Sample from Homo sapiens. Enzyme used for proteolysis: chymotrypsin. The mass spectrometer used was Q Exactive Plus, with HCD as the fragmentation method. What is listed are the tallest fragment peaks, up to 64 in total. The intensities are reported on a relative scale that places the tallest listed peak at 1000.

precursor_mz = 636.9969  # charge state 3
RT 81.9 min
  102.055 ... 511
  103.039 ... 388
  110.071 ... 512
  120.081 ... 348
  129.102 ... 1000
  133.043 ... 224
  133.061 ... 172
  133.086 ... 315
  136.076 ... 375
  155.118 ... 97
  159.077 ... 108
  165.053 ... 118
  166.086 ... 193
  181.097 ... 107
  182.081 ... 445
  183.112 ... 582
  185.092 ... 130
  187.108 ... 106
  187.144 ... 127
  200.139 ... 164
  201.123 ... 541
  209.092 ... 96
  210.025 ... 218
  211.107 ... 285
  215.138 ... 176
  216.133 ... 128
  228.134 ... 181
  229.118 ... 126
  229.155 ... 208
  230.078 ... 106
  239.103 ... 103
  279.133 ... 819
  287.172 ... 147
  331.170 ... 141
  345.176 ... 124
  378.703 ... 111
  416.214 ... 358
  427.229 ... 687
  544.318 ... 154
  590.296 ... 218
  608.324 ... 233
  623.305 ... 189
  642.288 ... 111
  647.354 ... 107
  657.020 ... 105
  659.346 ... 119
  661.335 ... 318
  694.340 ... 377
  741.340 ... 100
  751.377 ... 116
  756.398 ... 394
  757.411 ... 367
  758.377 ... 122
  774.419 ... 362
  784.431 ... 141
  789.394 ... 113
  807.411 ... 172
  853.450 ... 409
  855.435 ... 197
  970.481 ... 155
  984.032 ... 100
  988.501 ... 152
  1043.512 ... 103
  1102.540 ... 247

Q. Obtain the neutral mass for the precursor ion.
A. Subtract 1.00728 from the m/z and multiply the result by 3: 1907.969 Da.

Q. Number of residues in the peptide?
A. The peptide is 17 residues long.

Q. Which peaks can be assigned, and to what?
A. [(182.081, "y1"), (279.133, "y2"), (623.305, "y5"), (694.340, "y6"), (590.296, "b5"), (661.335, "b6"), (331.170, "b6++"), (774.419, "b7"), (988.501, "b9"), (608.324, "b11++"), (756.398, "b7-H2O"), (378.703, "b7-H2O++"), (287.172, "int ASK"), (345.176, "int SKE"), (416.214, "int ASKE"), (102.055, "Imm-E"), (136.076, "Imm-Y")]

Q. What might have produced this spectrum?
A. KNSM[Oxidation]IALVDNLASKEPY
Estimated confidence: high

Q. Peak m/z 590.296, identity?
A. m/z: 590.296 | Ion: b5 | Description: the first 5 residues (KNSMI), charge 1+

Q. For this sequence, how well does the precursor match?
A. The calculated value is m/z 636.9960, and the resulting error is +1.4 ppm.

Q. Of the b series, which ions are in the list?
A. b5, b6, b7, b9 and b11.

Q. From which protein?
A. Unconventional myosin-Id (MYO1D, O94832), residues 569 to 585.